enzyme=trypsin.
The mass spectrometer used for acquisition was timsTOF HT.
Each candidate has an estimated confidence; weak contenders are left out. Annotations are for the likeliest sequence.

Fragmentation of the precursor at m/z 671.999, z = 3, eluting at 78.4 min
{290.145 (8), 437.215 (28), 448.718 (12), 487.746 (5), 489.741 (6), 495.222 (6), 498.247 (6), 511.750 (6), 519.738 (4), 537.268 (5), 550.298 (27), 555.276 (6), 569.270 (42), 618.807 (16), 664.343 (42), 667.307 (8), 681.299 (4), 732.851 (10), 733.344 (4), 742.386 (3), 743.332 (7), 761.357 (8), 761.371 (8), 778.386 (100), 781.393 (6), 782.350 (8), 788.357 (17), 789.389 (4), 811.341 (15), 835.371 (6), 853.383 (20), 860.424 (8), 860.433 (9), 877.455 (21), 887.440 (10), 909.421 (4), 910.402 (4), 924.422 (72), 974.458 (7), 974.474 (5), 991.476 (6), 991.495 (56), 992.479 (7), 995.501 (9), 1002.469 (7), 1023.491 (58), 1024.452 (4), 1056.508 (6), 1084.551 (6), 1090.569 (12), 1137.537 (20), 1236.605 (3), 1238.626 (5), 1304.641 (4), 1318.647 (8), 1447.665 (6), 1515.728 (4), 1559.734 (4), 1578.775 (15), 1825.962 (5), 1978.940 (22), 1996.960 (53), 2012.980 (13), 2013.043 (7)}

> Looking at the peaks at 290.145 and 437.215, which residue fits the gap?
A gap of 147.070 fits phenylalanine (F), residue mass 147.068.

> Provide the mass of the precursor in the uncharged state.
It is 2012.975 Da, since (m/z − 1.00728) × 3 gives that value.

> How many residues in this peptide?
17 amino acid residues.

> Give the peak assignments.
y2 +DR (290.145) | y3 +F (437.215) | y4 +L (550.298) | y5 +N (664.343) | y6 +N (778.386) | y7 +V (877.455) | y8 +N (991.495) | y9 +V (1090.569) | b4 (495.222) | b5 +W (681.299) | b6 +T (782.350) | b7 +A (853.383) | b8 +A (924.422) | b9 +V (1023.491) | b10 +N (1137.537) | b10^2 (569.270) | b11 +V (1236.605) | b11^2 (618.807) | b13^2 +NN (732.851) | b14^2 +L (789.389) | y6-NH3 (761.357) | y7-NH3 (860.424) | y8-NH3 (974.474) | y9-NH3^2 (537.268) | b7-H2O (835.371) | b12-NH3^2 (667.307) | b13-NH3 (1447.665) | a9 (995.501)

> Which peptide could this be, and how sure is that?
IDEHWTAAVNVNNLFDR
Confidence: 0.99